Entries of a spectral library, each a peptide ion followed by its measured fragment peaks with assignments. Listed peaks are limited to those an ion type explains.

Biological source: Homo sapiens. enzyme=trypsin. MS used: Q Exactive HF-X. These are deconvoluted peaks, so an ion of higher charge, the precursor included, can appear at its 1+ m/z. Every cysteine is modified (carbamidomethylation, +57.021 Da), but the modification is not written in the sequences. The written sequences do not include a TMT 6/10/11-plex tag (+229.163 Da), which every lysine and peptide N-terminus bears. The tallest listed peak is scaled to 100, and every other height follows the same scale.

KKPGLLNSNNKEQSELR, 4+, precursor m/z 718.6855
{2871.729, 100} "parent";
{230.171, 15} "intact tag";
{288.204, 11} "y2";
{2584.530, 11} "b15";
{175.119, 9} "y1";
{944.689, 4} "b2";
{1928.046, 4} "y15";
{2240.396, 3} "b12";
{916.694, 3} "a2";
{2556.537, 3} "a15";
{587.430, 3} "b1";
{2567.510, 2} "b15-NH3";
{2368.461, 2} "b13";
{1438.976, 2} "b7";
{2111.352, 2} "b11"
Estimated probability: 0.99